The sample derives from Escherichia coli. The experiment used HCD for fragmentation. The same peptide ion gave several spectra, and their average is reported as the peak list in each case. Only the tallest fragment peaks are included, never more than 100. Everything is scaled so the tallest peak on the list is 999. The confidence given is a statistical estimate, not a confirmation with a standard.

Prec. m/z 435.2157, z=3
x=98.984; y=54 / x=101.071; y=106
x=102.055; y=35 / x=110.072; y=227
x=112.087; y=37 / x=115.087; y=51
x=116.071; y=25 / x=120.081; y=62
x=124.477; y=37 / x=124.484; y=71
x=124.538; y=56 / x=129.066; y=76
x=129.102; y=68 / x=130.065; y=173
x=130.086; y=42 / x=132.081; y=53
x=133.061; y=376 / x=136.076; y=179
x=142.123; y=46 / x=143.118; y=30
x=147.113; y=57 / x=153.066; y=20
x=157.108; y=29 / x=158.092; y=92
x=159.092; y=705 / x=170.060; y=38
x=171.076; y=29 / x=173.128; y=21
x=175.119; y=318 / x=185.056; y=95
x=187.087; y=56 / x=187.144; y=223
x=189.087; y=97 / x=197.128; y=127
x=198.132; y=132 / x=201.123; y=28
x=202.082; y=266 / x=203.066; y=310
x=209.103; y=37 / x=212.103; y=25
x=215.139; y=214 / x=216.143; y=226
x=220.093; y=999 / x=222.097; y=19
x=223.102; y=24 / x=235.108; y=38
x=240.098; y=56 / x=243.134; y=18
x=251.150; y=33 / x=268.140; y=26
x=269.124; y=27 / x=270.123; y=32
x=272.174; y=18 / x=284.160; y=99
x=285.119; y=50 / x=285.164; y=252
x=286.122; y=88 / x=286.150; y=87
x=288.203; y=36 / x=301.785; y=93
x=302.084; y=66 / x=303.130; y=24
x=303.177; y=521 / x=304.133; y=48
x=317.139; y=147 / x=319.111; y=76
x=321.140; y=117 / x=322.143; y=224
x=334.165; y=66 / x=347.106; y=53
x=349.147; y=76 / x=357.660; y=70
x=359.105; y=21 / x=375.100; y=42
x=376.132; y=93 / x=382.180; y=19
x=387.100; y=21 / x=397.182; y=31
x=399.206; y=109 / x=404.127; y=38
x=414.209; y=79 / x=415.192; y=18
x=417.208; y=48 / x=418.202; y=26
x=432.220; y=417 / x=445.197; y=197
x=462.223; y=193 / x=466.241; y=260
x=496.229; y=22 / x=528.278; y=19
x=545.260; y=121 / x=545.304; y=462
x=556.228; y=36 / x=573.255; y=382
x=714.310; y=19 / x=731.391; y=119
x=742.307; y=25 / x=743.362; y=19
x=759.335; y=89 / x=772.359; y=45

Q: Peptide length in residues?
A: It contains 9 residues.

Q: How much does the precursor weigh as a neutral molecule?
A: The value is 1302.625 Da, the product of (m/z − 1.00728) and 3.

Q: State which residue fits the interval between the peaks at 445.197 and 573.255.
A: The difference is 128.058, which corresponds to glutamine (Q), residue mass 128.059.

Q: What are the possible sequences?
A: RC(+57.02)QQWLEQR
Estimated probability: 99%

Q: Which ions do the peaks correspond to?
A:
m/z 101.071: Imm-Q
m/z 102.055: Imm-E
m/z 112.087: Imm-R-NH3
m/z 157.108: y1-H2O
m/z 158.092: y1-NH3
m/z 159.092: Imm-W
m/z 175.119: y1
m/z 223.102: b3^2+
m/z 285.164: y2-H2O
m/z 286.150: y2-NH3
m/z 303.177: y2
m/z 317.139: b2
m/z 414.209: y3-H2O
m/z 415.192: y3-NH3
m/z 432.220: y3
m/z 445.197: b3
m/z 528.278: y4-NH3
m/z 545.260: a4
m/z 545.304: y4
m/z 556.228: b4-NH3
m/z 573.255: b4
m/z 742.307: b5-NH3
m/z 759.335: b5